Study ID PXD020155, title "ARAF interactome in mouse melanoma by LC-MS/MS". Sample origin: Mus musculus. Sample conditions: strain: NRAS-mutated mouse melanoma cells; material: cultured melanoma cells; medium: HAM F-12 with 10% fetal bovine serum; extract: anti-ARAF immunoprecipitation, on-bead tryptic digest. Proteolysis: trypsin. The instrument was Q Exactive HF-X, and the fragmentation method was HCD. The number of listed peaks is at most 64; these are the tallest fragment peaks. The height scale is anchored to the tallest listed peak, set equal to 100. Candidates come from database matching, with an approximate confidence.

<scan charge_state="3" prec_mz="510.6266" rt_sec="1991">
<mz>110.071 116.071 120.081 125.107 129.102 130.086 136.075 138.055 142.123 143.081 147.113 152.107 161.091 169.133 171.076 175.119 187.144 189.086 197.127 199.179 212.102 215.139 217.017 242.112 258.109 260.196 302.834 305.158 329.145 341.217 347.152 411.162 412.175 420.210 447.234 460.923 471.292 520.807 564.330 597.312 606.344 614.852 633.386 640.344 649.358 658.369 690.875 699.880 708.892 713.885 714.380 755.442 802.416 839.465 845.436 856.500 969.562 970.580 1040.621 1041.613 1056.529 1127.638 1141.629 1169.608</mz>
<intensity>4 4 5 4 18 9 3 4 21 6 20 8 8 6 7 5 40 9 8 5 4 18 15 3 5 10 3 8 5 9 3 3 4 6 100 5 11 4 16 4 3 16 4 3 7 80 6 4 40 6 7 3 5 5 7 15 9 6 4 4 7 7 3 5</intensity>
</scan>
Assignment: LTSTSAITRQPNIK (confidence 99%)
Modified residues: none; Calculated mass: 1528.8573 Da; Mass error: +0.4 ppm; Protein's organism: Mus musculus; Stretches of unproven order: A6-I7, T8-Q10, P11-N12
Fragment matches:
129.102 → y1-18
130.086 → y1-17
147.113 → y1
161.091 → int. TS-28
171.076 → int. TS-18
187.144 → a2
189.086 → int. TS
197.127 → b2-18
212.102 → int. PN
215.139 → b2
260.196 → y2
471.292 → y4
520.807 → y9^2
564.330 → y10^2
606.344 → y11-17^2
614.852 → y11^2
649.358 → y12-18^2
658.369 → y12^2
699.880 → y13-18^2
708.892 → y13^2
839.465 → y7-17
856.500 → y7
1040.621 → y9